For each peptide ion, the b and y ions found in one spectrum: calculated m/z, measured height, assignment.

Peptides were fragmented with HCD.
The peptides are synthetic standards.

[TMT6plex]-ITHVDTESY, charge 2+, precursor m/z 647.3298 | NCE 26
182.081		8 "y1";
269.113		15 "y2";
340.718		6 "b4++";
343.254		2 "b1";
398.156		2 "y3";
398.232		40 "b5++";
444.302		5 "b2";
448.756		31 "b6++";
499.203		4 "y4";
513.277		100 "b7++";
556.793		84 "b8++";
581.361		30 "b3";
614.230		2 "y5";
680.429		30 "b4";
713.299		2 "y6";
795.456		25 "b5";
850.358		1 "y7";
896.504		8 "b6";
951.405		1 "y8";
1025.547		12 "b7";
1112.578		2 "b8"

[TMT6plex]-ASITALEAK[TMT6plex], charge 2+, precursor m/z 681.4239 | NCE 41
301.207		58 "b1";
376.276		55 "y1";
388.239		100 "b2";
447.313		79 "y2";
501.323		52 "b3";
576.355		46 "y3";
602.371		72 "b4";
673.408		81 "b5";
689.440		33 "y4";
760.477		35 "y5";
786.492		46 "b6";
861.524		48 "y6";
915.535		49 "b7";
974.608		12 "y7";
986.572		15 "b8";
1061.640		19 "y8"

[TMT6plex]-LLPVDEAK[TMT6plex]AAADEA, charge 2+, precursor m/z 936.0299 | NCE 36
343.254		100 "b1";
456.338		74 "b2";
553.391		2 "b3";
652.460		3 "b4";
662.916		9 "b8++";
698.434		7 "b9++";
733.953		7 "b10++";
767.486		14 "b5";
769.471		3 "b11++";
826.985		15 "b12++";
891.506		3 "b13++";
896.529		4 "b6";
904.494		5 "y7";
967.566		2 "b7";
975.531		4 "y8";
1104.573		7 "y9";
1219.600		3 "y10";
1318.669		1 "y11";
1415.722		13 "y12";
1528.806		3 "y13"

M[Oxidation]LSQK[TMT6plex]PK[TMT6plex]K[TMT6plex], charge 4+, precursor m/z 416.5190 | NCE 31
261.127		9 "b2";
277.534		2 "y3+++";
348.159		2 "b3";
367.270		4 "y2++";
376.276		21 "y1";
396.620		17 "y4+++";
415.797		90 "y3++";
439.306		27 "y5+++";
468.316		100 "y6+++";
506.011		24 "y7+++"

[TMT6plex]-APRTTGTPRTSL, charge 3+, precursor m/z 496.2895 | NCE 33
132.102		36 "y1";
219.134		48 "y2";
277.684		88 "b3++";
287.171		18 "y5++";
301.207		55 "b1";
320.182		6 "y3";
328.208		15 "b4++";
378.732		12 "b5++";
407.243		12 "b6++";
457.766		94 "b7++";
476.283		18 "y4";
573.336		100 "y5";
593.831		27 "y11++";
674.383		21 "y6";
731.405		61 "y7";
832.452		33 "y8";
933.500		30 "y9"

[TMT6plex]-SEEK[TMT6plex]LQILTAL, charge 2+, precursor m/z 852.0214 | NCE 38
132.102		1 "y1";
203.139		3 "y2";
304.187		1 "y3";
317.202		3 "b1";
446.245		4 "b2";
523.318		13 "b5++";
575.287		4 "b3";
587.348		100 "b6++";
643.890		57 "b7++";
700.432		38 "b8++";
750.956		19 "b9++";
786.474		5 "b10++";
932.545		2 "b4";
1045.629		2 "b5";
1173.688		4 "b6";
1286.772		2 "b7"